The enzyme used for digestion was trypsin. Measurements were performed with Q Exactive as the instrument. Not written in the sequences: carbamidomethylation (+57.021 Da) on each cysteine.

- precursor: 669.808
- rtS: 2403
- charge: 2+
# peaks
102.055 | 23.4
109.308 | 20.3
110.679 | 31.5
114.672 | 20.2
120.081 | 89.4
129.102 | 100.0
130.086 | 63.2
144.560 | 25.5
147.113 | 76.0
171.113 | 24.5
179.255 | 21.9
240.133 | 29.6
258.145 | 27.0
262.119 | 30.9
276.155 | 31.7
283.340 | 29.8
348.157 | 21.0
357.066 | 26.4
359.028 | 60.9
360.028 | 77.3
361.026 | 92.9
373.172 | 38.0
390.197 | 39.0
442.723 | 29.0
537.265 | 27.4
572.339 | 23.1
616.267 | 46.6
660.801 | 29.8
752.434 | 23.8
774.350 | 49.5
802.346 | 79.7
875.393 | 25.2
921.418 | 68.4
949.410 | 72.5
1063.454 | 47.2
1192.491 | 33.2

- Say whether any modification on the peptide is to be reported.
  No.

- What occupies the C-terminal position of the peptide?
  That is lysine (K).

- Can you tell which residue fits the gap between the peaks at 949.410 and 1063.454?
  Observed 114.044, residue mass 114.043, matched to asparagine (N).

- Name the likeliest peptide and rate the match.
  RDQESWFNEK (confidence 99%)

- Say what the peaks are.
  102.055 -> immonium E, 120.081 -> immonium F, 129.102 -> y1-H2O, 130.086 -> y1-NH3, 147.113 -> y1, 258.145 -> y2-H2O, 262.119 -> FN internal, 276.155 -> y2, 373.172 -> y3-NH3, 390.197 -> y3, 537.265 -> y4, 616.267 -> b5, 660.801 -> prec-H2O++, 774.350 -> a6, 802.346 -> b6, 921.418 -> a7, 949.410 -> b7, 1063.454 -> b8, 1192.491 -> b9

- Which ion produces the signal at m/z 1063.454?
  At m/z 1063.454: b8, corresponding to the first 8 residues (RDQESWFN), charge 1+.